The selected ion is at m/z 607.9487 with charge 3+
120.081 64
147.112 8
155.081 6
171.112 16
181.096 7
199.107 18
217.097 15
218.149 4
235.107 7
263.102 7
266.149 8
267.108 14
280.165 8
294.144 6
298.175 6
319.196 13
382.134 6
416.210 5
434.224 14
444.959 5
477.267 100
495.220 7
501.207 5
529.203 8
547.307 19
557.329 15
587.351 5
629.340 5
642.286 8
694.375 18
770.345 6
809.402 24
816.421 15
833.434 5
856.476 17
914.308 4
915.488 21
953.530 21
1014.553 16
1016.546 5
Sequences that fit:
1. FDEHIQNEDFLDTAK | very high, 99%
Modifications: none; Chemical formula: C80H116N20O29; Backbone bonds with an ion: 11 of 14; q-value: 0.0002; Order taken from the database: F1-D2, E3-H4, N7-E8
Peak labels: 147.112 [y1], 218.149 [y2], 319.196 [y3], 434.224 [y4], 547.307 [y5], 694.375 [y6], 809.402 [y7], 263.102 [b2], 529.203 [b4], 642.286 [b5], 770.345 [b6], 416.210 [y4-H2O], 235.107 [a2], 501.207 [a4], 382.134 [int(DEH)], 495.220 [int(DEHI)], 120.081 [Imm-F]

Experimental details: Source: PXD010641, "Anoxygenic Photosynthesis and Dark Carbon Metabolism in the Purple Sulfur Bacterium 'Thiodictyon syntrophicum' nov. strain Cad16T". Organism of origin: Candidatus Thiodictyon syntrophicum str. Cad16. Conditions of this sample: strain: Cad16T; genome: GCA_002813775.1; material: cells from in situ dialysis bag culture; medium: autotrophic Pfennig's medium II; setting: Lake Cadagno chemocline, in situ. Proteolytic enzyme: trypsin. The measurements used Q Exactive as the mass spectrometer and HCD for fragmentation.